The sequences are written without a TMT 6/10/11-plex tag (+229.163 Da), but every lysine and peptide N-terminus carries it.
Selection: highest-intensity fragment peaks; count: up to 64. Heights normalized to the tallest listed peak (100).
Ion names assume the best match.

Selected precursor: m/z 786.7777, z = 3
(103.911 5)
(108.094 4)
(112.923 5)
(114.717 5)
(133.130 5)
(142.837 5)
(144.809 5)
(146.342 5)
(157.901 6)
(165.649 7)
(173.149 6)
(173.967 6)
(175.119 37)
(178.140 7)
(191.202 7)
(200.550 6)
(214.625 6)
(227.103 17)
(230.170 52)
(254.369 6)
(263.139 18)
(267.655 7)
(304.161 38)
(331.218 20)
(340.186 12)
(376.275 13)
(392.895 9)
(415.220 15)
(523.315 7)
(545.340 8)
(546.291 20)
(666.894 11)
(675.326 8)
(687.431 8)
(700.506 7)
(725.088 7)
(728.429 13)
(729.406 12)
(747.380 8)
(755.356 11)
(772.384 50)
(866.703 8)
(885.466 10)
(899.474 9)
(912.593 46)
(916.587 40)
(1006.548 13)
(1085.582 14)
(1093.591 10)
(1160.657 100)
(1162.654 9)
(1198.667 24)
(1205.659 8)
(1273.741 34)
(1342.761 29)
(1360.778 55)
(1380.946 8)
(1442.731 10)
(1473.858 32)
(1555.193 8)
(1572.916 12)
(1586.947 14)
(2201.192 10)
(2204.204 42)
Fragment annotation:
1160.657,b6
1360.778,b8
230.170,cleaved tag
772.384,y6
916.587,b4
304.161,y2
175.119,y1
1273.741,b7
1473.858,b9
1342.761,b8-H2O
1198.667,y10
331.218,b1
546.291,y4
227.103,PE internal
1085.582,y9
1586.947,b10
728.429,b9-H2O 2+
340.186,LPE internal
755.356,y6-NH3
885.466,y7
1442.731,y12
675.326,y5
523.315,b5 2+
ID: TIKDEDISLLPEIEER
Match probability: 99%
Runners-up: none in contention
Mods: only the fixed ones; Chemical formula: C98[13C]8H178N22[15N]2O35; Monoisotopic mass: 2357.3096 Da; Precursor error: +0.7 ppm; Intensity explained: 62%; Bonds covered: 12 of 15; Order not fixed by the main ion series: I2-D4, I13-E14

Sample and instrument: The sample material stems from Canis lupus familiaris. Experimental condition: strain: MDCK-II. Peptides were generated by digestion with trypsin. The peptides were measured on Orbitrap Fusion Lumos.